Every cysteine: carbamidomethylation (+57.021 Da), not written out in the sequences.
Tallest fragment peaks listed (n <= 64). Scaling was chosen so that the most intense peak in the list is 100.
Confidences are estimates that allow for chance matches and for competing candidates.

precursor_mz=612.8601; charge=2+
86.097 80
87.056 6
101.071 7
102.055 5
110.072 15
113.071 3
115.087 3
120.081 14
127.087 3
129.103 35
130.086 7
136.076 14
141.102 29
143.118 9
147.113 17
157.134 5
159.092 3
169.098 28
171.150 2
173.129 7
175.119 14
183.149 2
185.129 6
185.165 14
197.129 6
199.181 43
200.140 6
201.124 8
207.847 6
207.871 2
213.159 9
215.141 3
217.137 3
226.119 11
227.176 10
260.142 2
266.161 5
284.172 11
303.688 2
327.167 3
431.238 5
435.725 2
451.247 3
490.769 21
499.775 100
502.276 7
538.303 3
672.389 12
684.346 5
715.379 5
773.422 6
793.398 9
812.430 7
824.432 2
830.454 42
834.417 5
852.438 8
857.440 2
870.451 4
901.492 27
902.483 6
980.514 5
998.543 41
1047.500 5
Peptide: LIPAGTGLAFHK
Confidence: confident, 99%
Alternative assignments: none in contention
Elemental formula: C58H93N15O14 | Calculated monoisotopic mass: 1223.7026 Da | Share of listed intensity explained: 74% | Bonds covered: 9 of 11
Assignments: y1 (147.113) | y2 (284.172) | y3 (431.238) | y4 (502.276) | y6 (672.389) | y7 (773.422) | y8 (830.454) | y9 (901.492) | y9++ (451.247) | y10 (998.543) | y10++ (499.775) | b2 (227.176) | y1-H2O (129.103) | y1-NH3 (130.086) | y2-H2O (266.161) | y10-H2O++ (490.769) | a2 (199.181) | int(PA-CO) (141.102) | int(LA-CO) (157.134) | int(PA) (169.098) | int(LA) (185.129) | int(PAG) (226.119) | int(PAGT) (327.167) | imm(L/I) (86.097) | imm(H) (110.072) | imm(F) (120.081)

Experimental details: The sample was sourced from Burkholderia sp. H5.7(2011). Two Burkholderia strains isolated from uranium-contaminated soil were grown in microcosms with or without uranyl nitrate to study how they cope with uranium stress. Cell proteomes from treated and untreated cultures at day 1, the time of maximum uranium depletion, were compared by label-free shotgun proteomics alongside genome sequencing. The protein sample was treated with trypsin for digestion. Source instrument: Q Exactive.